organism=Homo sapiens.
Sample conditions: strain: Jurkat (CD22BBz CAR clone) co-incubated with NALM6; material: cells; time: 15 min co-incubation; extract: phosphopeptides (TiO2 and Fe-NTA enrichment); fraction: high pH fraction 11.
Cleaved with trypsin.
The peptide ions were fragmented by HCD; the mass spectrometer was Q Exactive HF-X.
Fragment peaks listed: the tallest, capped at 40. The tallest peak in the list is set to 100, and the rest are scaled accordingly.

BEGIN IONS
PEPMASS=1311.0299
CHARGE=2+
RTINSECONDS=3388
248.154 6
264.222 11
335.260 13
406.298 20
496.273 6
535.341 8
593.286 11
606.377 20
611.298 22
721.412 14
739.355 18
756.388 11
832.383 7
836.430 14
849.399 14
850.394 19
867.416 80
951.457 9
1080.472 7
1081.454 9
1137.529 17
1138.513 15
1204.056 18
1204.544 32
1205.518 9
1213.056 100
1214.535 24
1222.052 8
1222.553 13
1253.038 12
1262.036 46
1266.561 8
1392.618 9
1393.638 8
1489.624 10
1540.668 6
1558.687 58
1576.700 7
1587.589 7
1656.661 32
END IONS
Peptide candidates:
#1 FTDK[Label:2H(4)]DQQPS[Phospho]GS[Phospho]EGEDDDAEAALK[Label:2H(4)] 99%
Elemental formula: C100H147[2H]8N27O51P2; Calculated monoisotopic mass: 2620.0343 Da; Mass error: +4.2 ppm; Matched intensity: 53%; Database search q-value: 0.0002; Taxon: Homo sapiens; Measured neutral mass: 2620.045 Da
Labelled peaks: internal DK[Label:2H(4)] at 248.15 | y2 at 264.22 | y3 at 335.26 | y4 at 406.30 | b4 at 496.27 | y5 at 535.34 | b5-H2O at 593.29 | y6 at 606.38 | b5 at 611.30 | y7 at 721.41 | b6 at 739.36 | y8 at 836.43 | b7-H2O at 849.40 | b7-NH3 at 850.39 | b7 at 867.42 | y9 at 951.46 | y20-H3PO4²⁺ at 1080.47 | y11 at 1137.53 | parent-H3PO4²⁺ at 1262.04 | y12 at 1266.56 | y14-H3PO4 at 1392.62 | y16-H3PO4 at 1656.66